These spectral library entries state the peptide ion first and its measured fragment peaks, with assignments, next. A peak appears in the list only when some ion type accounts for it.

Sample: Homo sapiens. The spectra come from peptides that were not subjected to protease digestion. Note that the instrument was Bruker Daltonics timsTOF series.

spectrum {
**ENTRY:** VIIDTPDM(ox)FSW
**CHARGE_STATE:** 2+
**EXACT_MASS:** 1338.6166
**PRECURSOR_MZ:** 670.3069
[292.127,434] [y2+]
[461.165,329] [int TPDM(ox)]
[507.190,242] [int PDM(ox)F]
[542.313,713] [b5+]
[594.220,399] [int PDM(ox)FS]
[736.387,229] [b7-H2O+]
[754.384,614] [b7+]
[798.305,999] [y6+]
[899.366,253] [y7+]
[901.424,472] [b8+]
[950.392,418] [y8-CH4SO+]
[996.364,223] [y8-H2O+]
[1048.496,870] [b9+]
[1117.511,357] [b10-H2O+]
[1127.465,303] [y9+]
}
Est. probability: 0.99